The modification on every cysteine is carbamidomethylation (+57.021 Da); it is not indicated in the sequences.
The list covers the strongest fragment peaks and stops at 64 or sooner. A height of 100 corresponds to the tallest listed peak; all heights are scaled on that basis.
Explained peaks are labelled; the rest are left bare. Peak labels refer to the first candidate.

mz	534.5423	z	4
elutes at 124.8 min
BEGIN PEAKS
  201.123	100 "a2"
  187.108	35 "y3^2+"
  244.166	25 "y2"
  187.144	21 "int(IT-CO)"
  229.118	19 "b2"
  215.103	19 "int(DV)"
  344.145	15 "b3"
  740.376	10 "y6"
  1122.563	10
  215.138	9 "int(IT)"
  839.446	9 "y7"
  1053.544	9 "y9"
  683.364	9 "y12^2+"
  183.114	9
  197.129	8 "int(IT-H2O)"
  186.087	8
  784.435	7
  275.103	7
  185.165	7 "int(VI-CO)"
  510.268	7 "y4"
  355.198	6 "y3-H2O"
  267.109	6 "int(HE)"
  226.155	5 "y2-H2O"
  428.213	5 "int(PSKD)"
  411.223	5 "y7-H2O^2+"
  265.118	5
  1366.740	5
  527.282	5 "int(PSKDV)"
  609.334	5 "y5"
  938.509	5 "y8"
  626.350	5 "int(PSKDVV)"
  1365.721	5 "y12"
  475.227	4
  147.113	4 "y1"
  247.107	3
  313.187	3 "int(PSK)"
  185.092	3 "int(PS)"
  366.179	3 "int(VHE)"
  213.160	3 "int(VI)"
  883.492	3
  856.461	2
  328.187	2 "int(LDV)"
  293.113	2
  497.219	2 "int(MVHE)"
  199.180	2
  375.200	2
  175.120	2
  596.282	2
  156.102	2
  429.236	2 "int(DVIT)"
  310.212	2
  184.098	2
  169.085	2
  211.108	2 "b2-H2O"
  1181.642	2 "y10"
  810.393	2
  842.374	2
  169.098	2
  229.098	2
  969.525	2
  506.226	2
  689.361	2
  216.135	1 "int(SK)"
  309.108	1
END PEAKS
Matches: {"DLDVITIPSKDVVMVHEPK": "99%"}
Mods: none
Explained intensity: 80%
Bond coverage: 13 of 18
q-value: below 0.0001
Protein: Kinesin-like protein KIF2A (Kif2a, P28740)
Species: Mus musculus
Neutral mass: 2134.140 Da
Order not fixed by the main ion series: D1-L2, V4-I7, P8-S9

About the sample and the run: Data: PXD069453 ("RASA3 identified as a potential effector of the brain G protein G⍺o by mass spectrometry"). Sample origin: Mus musculus. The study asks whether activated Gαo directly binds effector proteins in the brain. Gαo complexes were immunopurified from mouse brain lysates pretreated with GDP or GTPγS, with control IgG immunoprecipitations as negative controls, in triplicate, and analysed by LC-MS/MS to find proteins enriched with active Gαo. Sample details: material: whole brain lysate immunoprecipitate; treatment: control IgG IP; extract: gel plug in-gel tryptic digest. The digesting enzyme was trypsin. MS/MS acquired on Q Exactive Plus.